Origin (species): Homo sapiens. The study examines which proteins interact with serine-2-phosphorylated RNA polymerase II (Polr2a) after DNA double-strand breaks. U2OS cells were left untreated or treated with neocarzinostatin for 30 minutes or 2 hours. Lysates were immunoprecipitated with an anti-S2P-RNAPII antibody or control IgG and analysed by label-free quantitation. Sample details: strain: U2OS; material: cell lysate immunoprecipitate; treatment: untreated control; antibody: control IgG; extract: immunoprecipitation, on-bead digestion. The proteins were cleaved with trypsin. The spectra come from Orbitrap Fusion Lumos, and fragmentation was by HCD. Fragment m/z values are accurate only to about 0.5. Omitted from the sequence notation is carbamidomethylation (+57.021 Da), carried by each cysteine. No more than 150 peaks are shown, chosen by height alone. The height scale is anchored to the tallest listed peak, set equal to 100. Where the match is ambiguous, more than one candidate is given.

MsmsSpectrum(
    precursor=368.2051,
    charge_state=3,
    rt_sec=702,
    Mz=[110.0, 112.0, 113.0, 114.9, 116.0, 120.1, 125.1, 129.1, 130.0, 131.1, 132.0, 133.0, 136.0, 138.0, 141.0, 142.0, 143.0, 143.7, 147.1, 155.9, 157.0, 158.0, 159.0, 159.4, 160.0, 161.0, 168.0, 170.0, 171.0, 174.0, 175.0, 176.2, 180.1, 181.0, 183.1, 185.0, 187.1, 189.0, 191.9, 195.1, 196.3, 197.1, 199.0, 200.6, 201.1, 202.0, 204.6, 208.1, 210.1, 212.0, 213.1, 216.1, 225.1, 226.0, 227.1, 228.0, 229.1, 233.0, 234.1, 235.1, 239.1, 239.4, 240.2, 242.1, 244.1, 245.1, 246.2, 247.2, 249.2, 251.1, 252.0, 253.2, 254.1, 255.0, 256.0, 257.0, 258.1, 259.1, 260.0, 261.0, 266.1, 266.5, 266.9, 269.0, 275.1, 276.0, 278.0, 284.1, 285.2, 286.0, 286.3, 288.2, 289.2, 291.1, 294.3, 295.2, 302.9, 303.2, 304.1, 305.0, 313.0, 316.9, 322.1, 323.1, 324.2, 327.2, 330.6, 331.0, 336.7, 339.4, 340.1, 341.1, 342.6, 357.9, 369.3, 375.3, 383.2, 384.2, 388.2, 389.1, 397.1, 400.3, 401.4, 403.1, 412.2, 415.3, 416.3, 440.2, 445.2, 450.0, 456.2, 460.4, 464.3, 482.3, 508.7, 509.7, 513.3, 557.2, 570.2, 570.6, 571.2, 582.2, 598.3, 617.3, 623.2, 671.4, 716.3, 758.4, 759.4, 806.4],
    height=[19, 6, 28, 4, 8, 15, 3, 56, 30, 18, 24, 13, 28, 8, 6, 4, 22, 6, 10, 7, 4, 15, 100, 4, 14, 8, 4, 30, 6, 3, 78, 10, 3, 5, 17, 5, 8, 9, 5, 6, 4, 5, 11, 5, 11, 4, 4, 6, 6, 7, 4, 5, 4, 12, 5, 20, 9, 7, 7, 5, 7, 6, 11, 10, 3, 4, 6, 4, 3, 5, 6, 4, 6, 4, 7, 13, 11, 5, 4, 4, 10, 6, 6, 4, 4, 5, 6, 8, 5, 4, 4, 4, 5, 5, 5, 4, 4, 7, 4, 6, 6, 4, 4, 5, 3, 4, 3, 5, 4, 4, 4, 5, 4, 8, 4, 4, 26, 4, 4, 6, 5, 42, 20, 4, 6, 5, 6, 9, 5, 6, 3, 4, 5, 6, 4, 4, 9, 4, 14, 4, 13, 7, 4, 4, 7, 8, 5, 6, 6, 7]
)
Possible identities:
1. GTWSTGLPKR: high
Modifications: none
Molecular formula: C49H79N15O14
Monoisotopic mass: 1101.5931 Da
Share of listed intensity explained: 15%
Backbone bonds with an ion: 7 of 9
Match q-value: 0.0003
Observed mass: 1101.593 Da
Order not shown by the fragments: G1-W3
Peak assignments: 158.0 y1-NH3, 175.0 y1, 303.2 y2, 383.2 y3-NH3, 384.2 y3-NH3 isotope, 400.3 y3, 513.3 y4, 570.2 y5, 671.4 y6, 758.4 y7